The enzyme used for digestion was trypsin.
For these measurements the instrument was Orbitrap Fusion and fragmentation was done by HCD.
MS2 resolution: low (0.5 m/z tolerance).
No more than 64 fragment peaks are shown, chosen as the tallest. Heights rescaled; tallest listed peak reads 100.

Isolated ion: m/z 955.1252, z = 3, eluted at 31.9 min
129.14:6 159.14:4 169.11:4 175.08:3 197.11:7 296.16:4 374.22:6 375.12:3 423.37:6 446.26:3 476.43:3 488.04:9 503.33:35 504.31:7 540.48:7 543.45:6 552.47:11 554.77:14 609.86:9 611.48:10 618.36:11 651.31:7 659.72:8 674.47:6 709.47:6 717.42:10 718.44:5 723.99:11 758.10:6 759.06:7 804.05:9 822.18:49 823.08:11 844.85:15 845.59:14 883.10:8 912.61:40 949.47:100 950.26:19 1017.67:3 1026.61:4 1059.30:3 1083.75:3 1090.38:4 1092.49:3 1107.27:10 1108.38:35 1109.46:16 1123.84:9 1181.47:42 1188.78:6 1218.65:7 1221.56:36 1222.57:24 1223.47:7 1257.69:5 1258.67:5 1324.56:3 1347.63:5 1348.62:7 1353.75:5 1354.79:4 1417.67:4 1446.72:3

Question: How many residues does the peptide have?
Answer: Number of residues: 25.

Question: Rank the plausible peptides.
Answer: ESDRYPSGSEIPVVEDEEKVDERAK
Confidence in the match: almost certain

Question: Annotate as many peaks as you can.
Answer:
129.14 y1-H2O
374.22 y3
423.37 y7 2+
488.04 y8 2+
503.33 y4
504.31 y4 13C
552.47 y9 2+
554.77 b10 2+
609.86 y10 2+
611.48 b11 2+
618.36 y5
651.31 b5
659.72 b12 2+
674.47 y11 2+
709.47 b13 2+
717.42 y6
718.44 y6 13C
723.99 y12 2+
759.06 b14 2+
822.18 y14 2+
844.85 y22 3+
845.59 y7
883.10 b23 3+ or y23 3+
912.61 y24 3+
949.47 prec-H2O 3+
1090.38 b10-H2O
1107.27 y20 2+
1108.38 b10
1109.46 b10 13C
1123.84 b20 2+
1181.47 b21 2+
1188.78 y21 2+
1218.65 y10
1221.56 b11
1222.57 b11 13C
1257.69 y22-H2O 2+
1347.63 y11
1417.67 b13
1446.72 y12